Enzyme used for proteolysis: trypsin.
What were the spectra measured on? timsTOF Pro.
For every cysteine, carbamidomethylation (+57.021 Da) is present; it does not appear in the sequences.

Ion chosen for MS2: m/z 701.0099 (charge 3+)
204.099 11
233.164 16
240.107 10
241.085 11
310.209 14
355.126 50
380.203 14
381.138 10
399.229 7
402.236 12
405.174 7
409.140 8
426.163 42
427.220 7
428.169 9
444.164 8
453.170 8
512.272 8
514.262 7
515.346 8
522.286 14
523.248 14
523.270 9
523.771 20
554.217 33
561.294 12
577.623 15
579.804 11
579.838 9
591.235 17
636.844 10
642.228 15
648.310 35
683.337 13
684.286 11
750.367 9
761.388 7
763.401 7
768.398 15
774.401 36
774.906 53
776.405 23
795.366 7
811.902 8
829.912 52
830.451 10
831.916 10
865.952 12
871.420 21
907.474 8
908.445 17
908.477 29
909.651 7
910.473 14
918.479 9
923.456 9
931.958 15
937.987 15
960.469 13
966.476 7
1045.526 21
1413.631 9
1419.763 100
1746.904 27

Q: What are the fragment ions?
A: 648.31 is y5 | 761.39 is y6 +I | 908.48 is y7 +F | 1045.53 is y8 +H | 523.27 is y8^2 | 579.80 is y9^2 +L | 774.40 is y12^2 +EFL | 1746.90 is y14 +AQ | 355.13 is b3 +[Gln->pyro-Glu]-QQD | 426.16 is b4 +A | 554.22 is b5 +Q | 514.26 is y8-H2O^2 | 829.91 is y13-NH3^2 | 409.14 is b4-NH3 | 774.91 is y12^2 iso1

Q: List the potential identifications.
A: {"[Gln->pyro-Glu]-QQDAQEFLLHFINMVER": 0.99}